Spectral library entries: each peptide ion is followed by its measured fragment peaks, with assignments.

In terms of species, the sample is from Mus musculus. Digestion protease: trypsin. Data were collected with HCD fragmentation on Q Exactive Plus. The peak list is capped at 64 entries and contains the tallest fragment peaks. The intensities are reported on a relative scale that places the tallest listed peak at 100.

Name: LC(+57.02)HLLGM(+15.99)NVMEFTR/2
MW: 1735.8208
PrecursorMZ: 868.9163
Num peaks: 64
120.081 3 immonium F
127.731 3
129.102 4
131.118 10
134.842 2
136.076 9
138.066 2
147.113 3
175.119 12 y1
199.180 2
201.123 25
223.155 22 HL-CO internal
229.119 3
251.150 36 HL internal
259.140 3 y2-NH3
274.122 10 b2
278.154 4
298.097 12 C(+57.02)H internal
302.161 13
320.171 18
326.093 2
346.224 7
348.166 3
364.234 7 HLL internal
380.144 7
393.171 4 b3-H2O
411.181 100 b3
411.236 2
423.233 11 y3
439.176 14
490.228 3
496.270 17 a4
524.265 46 b4
552.272 11 y4
609.357 2 a5
637.348 21 b5
683.317 15 y5
694.371 4 b6
700.359 3 y12-CH4SO++
720.324 2
732.360 7 y12++
770.374 17
782.388 6 y6
837.410 3
849.368 3
882.396 3
896.425 13 y7
962.451 3
979.462 14 y8-CH4SO
980.481 2
998.491 12
1036.489 71 y9-CH4SO
1043.469 7 y8
1076.500 14
1100.485 43 y9
1149.573 66 y10-CH4SO
1196.551 2 y10-NH3
1213.570 49 y10
1262.658 35 y11-CH4SO
1326.655 23 y11
1399.724 12
1400.707 11
1461.665 2 b12
1463.725 5 y12
Estimated probability: 99%

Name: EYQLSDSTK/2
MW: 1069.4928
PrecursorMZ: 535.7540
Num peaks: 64
84.045 54 immonium E-H2O
84.081 25 immonium K-NH3
86.097 49 immonium L/I
89.071 24
97.442 6
101.071 75 immonium Q
102.055 19 a1
104.053 8
110.071 37
120.080 10
129.066 12
129.102 40 y1-H2O
130.086 15 y1-NH3
136.075 56 immonium Y
141.102 26
147.112 41 y1
157.097 7
169.097 19
175.119 13
183.076 14
185.091 8
197.129 15
200.102 18
202.085 6
225.122 8
238.118 8
242.149 10
244.165 8
247.107 100
248.161 16 y2
256.128 9
265.118 69 a2
273.155 9
275.102 33 b2-H2O
292.129 17
297.158 7
299.061 22
305.135 13
335.192 35 y3
359.180 13
384.188 16
387.176 31
394.212 8
403.160 62 b3-H2O
442.738 12
450.218 20 y4
456.256 30
472.252 21
490.223 9
507.250 12
508.236 7
518.214 16
519.236 8 y5-H2O
552.277 26
650.334 83 y6
690.367 19
760.380 11 y7-H2O
761.367 41 y7-NH3
778.392 25 y7
787.422 15
869.421 10
870.428 11
884.469 21
1052.556 9
Estimated probability: 99%

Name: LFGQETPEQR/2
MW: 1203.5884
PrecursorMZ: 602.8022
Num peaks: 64
84.045 19 immonium E-H2O
84.081 22
86.097 100 immonium L/I
101.071 17 immonium Q
102.055 18 immonium E
104.053 31
110.072 31
120.081 64 immonium F
129.066 15
129.102 32
130.050 12
130.086 15
147.113 25
173.091 16
175.090 40
175.120 22 y1
185.092 15
186.087 14
195.076 10
200.139 38
201.087 15
203.085 29
213.087 17
222.087 14
228.134 58
230.114 11
233.165 63 a2
240.098 36
242.150 35
244.092 27
245.076 22
258.108 21
260.196 11
261.159 22 b2
262.104 27
303.178 18 y2
315.129 11 GQE internal
315.166 11
323.135 11
331.235 15
332.127 13
341.218 46
375.189 13
444.207 13
460.277 14
461.232 16
527.330 13
529.273 44 y4
560.304 19
584.305 13
589.320 13
630.320 32 y5
673.387 15
690.366 65
747.397 12
759.361 32 y6
789.439 16
846.456 68
862.421 15
873.464 20
944.442 72 y8
947.504 56
1002.508 13
1073.547 11
Estimated probability: 99%